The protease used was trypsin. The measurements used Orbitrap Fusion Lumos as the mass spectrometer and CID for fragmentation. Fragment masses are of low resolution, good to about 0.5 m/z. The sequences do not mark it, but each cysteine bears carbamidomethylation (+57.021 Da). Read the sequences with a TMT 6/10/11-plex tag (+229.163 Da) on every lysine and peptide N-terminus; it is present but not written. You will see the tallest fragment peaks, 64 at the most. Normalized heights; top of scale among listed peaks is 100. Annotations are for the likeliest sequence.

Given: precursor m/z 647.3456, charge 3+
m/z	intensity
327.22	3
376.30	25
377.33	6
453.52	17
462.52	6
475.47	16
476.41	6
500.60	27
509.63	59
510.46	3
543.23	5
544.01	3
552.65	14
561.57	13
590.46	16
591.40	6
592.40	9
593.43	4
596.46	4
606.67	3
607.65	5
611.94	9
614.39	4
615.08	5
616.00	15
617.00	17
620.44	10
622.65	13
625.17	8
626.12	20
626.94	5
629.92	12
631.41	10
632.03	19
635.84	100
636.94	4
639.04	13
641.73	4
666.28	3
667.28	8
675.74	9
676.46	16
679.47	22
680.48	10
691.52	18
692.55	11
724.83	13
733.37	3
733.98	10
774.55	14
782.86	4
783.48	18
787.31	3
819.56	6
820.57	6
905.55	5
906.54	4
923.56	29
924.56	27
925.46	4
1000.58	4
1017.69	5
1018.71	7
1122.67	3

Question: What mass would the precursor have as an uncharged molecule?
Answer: Multiplying (m/z − 1.00728) by 3 gives a neutral mass of 1939.015 Da.

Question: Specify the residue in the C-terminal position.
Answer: The residue is lysine (K).

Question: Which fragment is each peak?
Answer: 376.30 y1, 377.33 y1 iso1, 453.52 b6-H2O++, 462.52 b6++, 475.47 y2, 476.41 y2 iso1, 509.63 y7++, 561.57 b8++, 590.46 y3, 591.40 y3 iso1, 592.40 b3, 593.43 b3 iso1, 631.41 y9++, 679.47 b4, 680.48 b4 iso1, 691.52 y4, 819.56 y5, 905.55 b6-H2O, 923.56 b6, 1017.69 y7

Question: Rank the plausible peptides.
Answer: QYASPM(+15.99)PTQTDVK (near certain)

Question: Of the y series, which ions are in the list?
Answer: y1, y2, y3, y4, y5, y7 and y9.

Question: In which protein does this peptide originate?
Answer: EH domain-binding protein 1 (EHBP1, Q8NDI1), residues 123 to 135.